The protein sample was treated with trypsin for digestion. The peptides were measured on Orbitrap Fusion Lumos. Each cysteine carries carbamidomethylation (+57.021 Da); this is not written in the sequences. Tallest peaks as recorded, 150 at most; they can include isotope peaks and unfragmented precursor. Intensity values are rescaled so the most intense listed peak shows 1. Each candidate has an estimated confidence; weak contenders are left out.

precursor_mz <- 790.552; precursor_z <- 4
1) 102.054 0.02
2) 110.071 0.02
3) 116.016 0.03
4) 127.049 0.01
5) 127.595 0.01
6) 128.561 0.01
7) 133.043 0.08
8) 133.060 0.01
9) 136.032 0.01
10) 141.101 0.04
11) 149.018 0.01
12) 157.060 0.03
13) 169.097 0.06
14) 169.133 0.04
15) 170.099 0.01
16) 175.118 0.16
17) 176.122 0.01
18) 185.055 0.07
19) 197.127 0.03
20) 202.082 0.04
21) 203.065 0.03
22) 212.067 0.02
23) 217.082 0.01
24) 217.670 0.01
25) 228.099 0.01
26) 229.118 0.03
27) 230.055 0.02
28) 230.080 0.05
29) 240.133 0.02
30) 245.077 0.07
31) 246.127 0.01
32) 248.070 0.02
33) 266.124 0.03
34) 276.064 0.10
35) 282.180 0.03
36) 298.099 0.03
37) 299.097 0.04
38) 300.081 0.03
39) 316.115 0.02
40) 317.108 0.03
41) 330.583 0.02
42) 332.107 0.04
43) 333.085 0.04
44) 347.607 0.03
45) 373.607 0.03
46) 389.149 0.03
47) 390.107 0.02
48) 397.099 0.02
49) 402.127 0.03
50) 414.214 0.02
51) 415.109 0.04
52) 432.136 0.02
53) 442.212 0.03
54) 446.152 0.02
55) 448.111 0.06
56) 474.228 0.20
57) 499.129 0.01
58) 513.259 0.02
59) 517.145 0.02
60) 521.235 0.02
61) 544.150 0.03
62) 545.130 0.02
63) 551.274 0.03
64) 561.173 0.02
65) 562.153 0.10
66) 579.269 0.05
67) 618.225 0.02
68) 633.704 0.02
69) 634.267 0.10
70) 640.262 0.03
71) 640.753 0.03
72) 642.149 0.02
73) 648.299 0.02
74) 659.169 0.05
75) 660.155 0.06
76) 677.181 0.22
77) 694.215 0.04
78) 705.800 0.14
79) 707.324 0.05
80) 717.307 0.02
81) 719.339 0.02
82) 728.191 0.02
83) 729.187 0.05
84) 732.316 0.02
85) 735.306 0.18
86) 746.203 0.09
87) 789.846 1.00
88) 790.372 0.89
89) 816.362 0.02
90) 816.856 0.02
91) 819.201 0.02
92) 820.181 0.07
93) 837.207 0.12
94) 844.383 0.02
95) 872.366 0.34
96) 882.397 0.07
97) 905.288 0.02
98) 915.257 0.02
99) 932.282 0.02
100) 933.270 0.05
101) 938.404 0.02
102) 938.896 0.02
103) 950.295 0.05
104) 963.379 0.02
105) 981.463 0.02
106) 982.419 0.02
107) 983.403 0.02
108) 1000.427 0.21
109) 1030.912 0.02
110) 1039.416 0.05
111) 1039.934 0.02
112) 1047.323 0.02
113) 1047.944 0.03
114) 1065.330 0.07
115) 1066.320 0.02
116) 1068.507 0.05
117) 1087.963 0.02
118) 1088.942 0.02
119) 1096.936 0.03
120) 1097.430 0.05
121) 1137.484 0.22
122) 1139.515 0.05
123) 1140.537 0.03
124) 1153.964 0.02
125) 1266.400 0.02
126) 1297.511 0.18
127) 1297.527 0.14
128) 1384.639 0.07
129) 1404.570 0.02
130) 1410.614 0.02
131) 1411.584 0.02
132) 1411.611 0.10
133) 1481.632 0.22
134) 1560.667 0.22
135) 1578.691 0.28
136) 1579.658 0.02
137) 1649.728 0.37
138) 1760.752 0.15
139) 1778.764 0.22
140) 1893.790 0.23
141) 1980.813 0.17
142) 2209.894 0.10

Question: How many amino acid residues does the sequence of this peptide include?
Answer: Peptide length = 27 residues.

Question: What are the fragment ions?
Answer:
1649.73  y14
872.37  y7
1578.69  y13
1893.79  y16
1560.67  y13-H2O
1137.48  y9
1778.76  y15
1481.63  y12
677.18  b6
1000.43  y8
474.23  y4
1297.51  y10
735.31  y6
1980.81  y17
175.12  y1
1760.75  y15-H2O
705.80  y11++
837.21  b7
562.15  b5
276.06  b2
2209.89  y19
133.04  a1
1065.33  b9
820.18  b7-NH3
185.06  int(SD-H2O)
245.08  int(DE)
660.16  b6-NH3
169.10  int(AP)
448.11  b4
1039.42  y18-NH3++
707.32  int(PALCHQ)
950.30  b8
1097.43  y19-NH3++ M+1
933.27  b8-NH3
659.17  b6-H2O
579.27  int(PALCH)
141.10  int(AP-CO)
299.10  int(DNS-H2O)
202.08  int(NS)
332.11  int(SDE)
333.09  b3
282.18  int(PAL)
229.12  int(LD)
442.21  int(PALC)
640.26  y10-H2O++
389.15  int(DCL)
203.07  int(SD)
544.15  b5-H2O
1096.94  y19-NH3++
266.12  int(HQ)
1047.94  y18++
640.75  y10-NH3++
298.10  int(CH)
317.11  int(DNS)
402.13  int(DGDN)
816.36  y14-H2O++
938.40  y16-H2O++
102.05  imm(E)
390.11  int(NDC)
316.12  int(DEA)
545.13  b5-NH3
432.14  int(DNSD)
982.42  y8-H2O
446.15  int(NSDE)
816.86  y14-H2O++ M+1
110.07  imm(H)
248.07  a2
819.20  b7-H2O
932.28  b8-H2O
732.32  y12-H2O++
983.40  y8-NH3
1266.40  b11
240.13  int(APA)
176.12  y1 M+1
217.08  int(DE-CO)
170.10  int(AP) M+1

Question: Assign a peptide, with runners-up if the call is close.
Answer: CDGDNDCLDNSDEAPALCHQHTCPSDR
Match confidence: 0.99
Competing matches: none

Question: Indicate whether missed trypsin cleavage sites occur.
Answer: Zero missed sites.

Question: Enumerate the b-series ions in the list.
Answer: b2, b3, b4, b5, b6, b7, b8, b9 and b11.

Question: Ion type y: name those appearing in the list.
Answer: y1, y4, y6, y7, y8, y9, y10, y11, y12, y13, y14, y15, y16, y17, y18 and y19.

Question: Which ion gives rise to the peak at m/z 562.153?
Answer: Ion b5 is the peak at m/z 562.153: the first 5 residues (CDGDN), charge 1+.